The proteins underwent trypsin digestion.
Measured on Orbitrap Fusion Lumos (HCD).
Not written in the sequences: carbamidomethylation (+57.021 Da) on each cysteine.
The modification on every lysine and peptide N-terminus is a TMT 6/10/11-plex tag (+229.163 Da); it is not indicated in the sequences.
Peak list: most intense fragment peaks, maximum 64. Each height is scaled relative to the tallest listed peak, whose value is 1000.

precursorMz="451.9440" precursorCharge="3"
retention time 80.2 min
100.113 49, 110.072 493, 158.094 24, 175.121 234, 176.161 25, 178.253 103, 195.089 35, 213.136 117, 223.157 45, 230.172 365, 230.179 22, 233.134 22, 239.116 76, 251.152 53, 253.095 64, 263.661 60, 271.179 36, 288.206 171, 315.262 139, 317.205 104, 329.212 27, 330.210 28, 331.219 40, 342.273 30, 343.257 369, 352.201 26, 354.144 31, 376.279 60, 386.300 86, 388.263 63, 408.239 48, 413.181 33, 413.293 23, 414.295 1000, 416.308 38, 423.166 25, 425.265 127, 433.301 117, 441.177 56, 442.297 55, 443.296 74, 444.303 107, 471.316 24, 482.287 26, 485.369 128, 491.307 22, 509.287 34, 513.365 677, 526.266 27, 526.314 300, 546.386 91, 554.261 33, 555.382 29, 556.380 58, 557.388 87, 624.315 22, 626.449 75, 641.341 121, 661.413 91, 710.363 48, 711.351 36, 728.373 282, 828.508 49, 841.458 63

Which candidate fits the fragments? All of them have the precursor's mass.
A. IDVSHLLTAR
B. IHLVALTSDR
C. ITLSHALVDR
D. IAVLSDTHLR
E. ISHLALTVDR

D, sequence IAVLSDTHLR. Matching b and y ions: 2 for A, 2 for B, 4 for C, 14 for D and 2 for E.

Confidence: 0.99
Assigned peaks:
414.295	b2
513.365	b3
110.072	immonium H
343.257	b1
230.172	cleaved tag
526.314	y4
728.373	y6
175.121	y1
288.206	y2
315.262	a1
485.369	a3
425.265	y3
641.341	y5
213.136	y3^2+
386.300	a2
239.116	internal-TH
626.449	b4
841.458	y7
263.661	y4^2+
441.177	internal-SDTH
251.152	internal-HL
828.508	b6
408.239	y3-NH3
710.363	y6-H2O
223.157	internal-HL-CO
271.179	y2-NH3
711.351	y6-NH3
509.287	y4-NH3
354.144	internal-DTH
352.201	internal-THL
158.094	y1-NH3
624.315	y5-NH3